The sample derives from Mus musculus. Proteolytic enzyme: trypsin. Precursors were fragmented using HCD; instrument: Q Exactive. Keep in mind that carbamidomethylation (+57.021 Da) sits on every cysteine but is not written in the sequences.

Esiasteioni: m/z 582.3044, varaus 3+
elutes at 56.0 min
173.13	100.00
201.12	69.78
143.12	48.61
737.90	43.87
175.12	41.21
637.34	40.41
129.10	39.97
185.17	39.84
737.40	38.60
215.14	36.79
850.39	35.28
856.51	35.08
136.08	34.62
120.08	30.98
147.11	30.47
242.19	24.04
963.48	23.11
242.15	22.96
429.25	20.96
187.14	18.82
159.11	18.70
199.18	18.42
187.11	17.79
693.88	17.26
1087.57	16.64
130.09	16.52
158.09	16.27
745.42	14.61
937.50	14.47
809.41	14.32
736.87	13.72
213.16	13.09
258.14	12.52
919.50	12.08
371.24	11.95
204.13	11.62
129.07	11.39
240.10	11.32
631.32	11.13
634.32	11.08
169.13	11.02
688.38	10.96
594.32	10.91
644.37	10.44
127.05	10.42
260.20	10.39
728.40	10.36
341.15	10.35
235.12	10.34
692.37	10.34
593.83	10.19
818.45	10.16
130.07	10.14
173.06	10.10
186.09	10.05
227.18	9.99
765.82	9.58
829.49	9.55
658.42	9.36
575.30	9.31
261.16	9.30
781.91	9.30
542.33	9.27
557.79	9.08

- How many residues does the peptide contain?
  The peptide has 16 residues.

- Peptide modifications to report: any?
  No, nothing to report.

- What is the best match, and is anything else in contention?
  - GDVSISVEEGKENLLR | 99%

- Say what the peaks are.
  y1-NH3 (158.09), b2 (173.06), y1 (175.12), b4-H2O (341.15), y10^2+ (593.83), y11^2+ (637.34), y5 (644.37), y12^2+ (693.88), y13-H2O^2+ (728.40), y13^2+ (737.40), y13^2+ isotope (737.90), y7 (829.49), y9 (1087.57)

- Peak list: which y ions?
  y1, y5, y7, y9, y10, y11, y12 and y13.